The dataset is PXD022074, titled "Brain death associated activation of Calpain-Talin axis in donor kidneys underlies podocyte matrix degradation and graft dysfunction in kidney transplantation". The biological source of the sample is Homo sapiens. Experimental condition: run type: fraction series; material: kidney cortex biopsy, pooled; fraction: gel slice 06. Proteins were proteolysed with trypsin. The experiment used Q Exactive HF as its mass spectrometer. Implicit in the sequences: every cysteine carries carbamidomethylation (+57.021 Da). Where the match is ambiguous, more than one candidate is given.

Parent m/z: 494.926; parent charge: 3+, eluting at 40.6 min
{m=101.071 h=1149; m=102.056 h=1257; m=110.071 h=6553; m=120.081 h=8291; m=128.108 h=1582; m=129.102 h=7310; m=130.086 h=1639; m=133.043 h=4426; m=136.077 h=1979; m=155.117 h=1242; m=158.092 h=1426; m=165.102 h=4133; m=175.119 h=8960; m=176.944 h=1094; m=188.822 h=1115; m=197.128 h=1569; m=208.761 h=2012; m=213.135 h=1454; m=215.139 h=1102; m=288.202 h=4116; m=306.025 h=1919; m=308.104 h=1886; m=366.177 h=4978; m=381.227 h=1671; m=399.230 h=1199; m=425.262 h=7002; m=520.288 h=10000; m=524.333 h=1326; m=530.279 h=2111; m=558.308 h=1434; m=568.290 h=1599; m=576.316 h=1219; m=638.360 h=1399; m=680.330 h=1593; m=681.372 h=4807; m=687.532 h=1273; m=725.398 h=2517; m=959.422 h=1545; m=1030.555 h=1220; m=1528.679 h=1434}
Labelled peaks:
y1 +R	175.119
y2 +L	288.202
y3 +H	425.262
y3^2+	213.135
y4 +V	524.333
y6 +SN	725.398
b3 +ELR	399.230
b4 +M	530.279
y1-17	158.092
b3-18	381.227
a1	102.056
a2	215.139
H immonium	110.071
Call: ELRMPMSNVHLR - 0.99
Modified residues: none; Molecular formula: C62H107N21O17S2; Share of listed intensity explained: 36%; Bond coverage: 7 of 11; Protein: Aldehyde oxidase (AOX1, Q06278); Residues: 1062-1073; Organism: Homo sapiens; Observed mass: 1481.756 Da; Residues whose order the peaks leave open: E1-R3, P5-M6, S7-N8